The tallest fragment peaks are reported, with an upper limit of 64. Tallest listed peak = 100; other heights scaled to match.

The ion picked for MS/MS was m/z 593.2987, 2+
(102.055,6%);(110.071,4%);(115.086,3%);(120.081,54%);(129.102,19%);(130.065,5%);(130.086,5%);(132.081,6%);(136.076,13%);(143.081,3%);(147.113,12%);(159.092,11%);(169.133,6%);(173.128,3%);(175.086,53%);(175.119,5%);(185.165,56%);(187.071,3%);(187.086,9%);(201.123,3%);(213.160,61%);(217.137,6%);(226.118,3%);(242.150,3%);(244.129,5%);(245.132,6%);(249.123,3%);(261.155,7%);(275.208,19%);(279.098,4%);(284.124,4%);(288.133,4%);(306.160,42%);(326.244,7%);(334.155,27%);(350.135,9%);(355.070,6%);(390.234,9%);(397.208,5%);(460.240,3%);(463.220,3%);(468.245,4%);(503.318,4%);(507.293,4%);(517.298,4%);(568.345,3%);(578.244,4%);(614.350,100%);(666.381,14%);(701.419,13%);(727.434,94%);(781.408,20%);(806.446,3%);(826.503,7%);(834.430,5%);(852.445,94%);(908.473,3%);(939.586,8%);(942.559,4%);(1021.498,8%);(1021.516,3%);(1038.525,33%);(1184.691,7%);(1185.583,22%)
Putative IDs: {"FWADYIDKK": 0.99}
Modifications: none
Chemical formula: C58H80N12O15
Calculated monoisotopic mass: 1184.5866 Da
Cleavages seen: 8 of 8
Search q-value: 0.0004
Observed mass: 1184.583 Da
Residues the ladder does not order: none
Peak annotations: immonium F (120.08) | y1-H2O (129.10) | y1-NH3 (130.09) | immonium Y (136.08) | y1 (147.11) | immonium W (159.09) | y2 (275.21) | a2 (306.16) | b2 (334.16) | int ADY (350.14) | y3 (390.23) | int ADYI (463.22) | y4 (503.32) | y5 (666.38) | y6 (781.41) | y7-H2O (834.43) | y7 (852.45) | y8 (1038.53)

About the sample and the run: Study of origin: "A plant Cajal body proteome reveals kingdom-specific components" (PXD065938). Origin (species): Nicotiana benthamiana. Recorded for this sample: material: leaf nuclear fractions and isolated Cajal bodies; extract: fluorescence-activated sorted nuclei and particles, crosslink reversed; method: label-free, Orbitrap Exploris 480, top20 HCD; pooled peak list. The digestion used trypsin. Multiply charged fragments may be listed at their singly charged m/z, since the data were charge-deconvoluted.